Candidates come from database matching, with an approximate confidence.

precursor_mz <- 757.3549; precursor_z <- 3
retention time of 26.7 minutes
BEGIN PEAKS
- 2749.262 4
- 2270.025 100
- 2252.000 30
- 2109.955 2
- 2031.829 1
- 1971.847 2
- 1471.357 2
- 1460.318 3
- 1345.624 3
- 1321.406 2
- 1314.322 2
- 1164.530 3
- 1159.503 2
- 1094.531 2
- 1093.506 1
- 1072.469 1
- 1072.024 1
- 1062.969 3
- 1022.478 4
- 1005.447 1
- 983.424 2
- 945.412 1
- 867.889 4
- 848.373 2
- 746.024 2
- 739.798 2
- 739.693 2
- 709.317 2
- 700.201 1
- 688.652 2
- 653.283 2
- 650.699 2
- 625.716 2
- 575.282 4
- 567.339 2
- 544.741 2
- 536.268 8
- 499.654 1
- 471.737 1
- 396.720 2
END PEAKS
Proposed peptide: KLGEM(+15.99)W(+15.99)NNTAADDKQPYEK
Probability: 35%
Not ruled out: anything else 65%
Measured neutral mass: 2269.043 Da
Identified fragments: 396.72 y6^2+, 536.27 y4, 544.74 b9-H2O^2+, 575.28 b5, 848.37 y14^2+, 867.89 b15^2+, 1005.45 b8, 1022.48 y8, 1062.97 y18-NH3^2+, 1093.51 y9, 1159.50 b10-H2O, 1164.53 y10, 1971.85 y16, 2270.03 precursor

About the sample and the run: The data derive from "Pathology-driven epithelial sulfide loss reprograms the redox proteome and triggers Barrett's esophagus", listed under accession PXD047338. The sample derives from Homo sapiens. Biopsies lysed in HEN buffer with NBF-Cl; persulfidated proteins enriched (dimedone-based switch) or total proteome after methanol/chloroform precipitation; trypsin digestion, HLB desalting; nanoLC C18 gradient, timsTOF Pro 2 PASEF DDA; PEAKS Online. Experimental condition: material: esophageal biopsy. The proteins underwent trypsin digestion. The mass spectrometer used for acquisition was timsTOF Pro 2.